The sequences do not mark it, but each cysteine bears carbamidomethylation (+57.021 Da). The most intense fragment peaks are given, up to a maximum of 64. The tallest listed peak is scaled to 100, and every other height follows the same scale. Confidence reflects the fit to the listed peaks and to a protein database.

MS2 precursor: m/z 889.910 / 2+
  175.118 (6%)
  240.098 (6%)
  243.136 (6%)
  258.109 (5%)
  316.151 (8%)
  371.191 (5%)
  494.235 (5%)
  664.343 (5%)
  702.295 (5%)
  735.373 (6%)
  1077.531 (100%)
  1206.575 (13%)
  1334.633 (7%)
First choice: SDLEQEPSSAAGLFGDR
How sure: 99%
Alternatives: none close
Modifications: none | Calculated monoisotopic mass: 1777.8119 Da
Matched peaks:
175.118 y1
240.098 int. EQ-H2O
243.136 int. LE
258.109 int. EQ
316.151 b3
371.191 int. LEQ
494.235 y4
664.343 y6
702.295 b6
735.373 y7
1077.531 y11
1206.575 y12
1334.633 y13

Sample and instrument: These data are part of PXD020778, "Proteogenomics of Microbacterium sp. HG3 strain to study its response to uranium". The material is from Microbacterium sp. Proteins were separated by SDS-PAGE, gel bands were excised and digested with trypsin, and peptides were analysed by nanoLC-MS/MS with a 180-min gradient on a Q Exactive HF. Sample conditions: strain: HG3. Enzyme used for proteolysis: trypsin. Instrument of acquisition: Q Exactive HF.